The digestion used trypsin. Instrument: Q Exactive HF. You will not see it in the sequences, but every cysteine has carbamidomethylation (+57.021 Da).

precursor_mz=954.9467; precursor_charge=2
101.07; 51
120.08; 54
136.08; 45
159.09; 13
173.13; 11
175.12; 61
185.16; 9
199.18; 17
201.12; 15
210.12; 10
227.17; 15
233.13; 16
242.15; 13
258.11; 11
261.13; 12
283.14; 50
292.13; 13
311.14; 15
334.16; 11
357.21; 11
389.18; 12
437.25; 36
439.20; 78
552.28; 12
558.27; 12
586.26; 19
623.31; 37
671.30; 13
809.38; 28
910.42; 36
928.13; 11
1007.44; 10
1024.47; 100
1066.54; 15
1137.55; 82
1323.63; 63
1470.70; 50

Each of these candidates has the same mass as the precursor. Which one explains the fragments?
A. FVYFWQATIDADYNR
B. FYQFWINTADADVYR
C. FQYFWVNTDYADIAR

(B)

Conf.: very high
Peak annotations: {"y_1": 175.12, "y_3": 437.25, "y_4": 552.28, "y_5": 623.31, "y_7": 809.38, "y_8": 910.42, "y_9": 1024.47, "y_10": 1137.55, "y_11": 1323.63, "y_12": 1470.70, "b_2": 311.14, "b_3": 439.20, "b_4": 586.26, "y_9-NH3": 1007.44, "a_2": 283.14, "a_4": 558.27, "int ADA": 258.11, "int YQ": 292.13, "int FW": 334.16, "imm Q": 101.07, "imm F": 120.08, "imm Y": 136.08, "imm W": 159.09}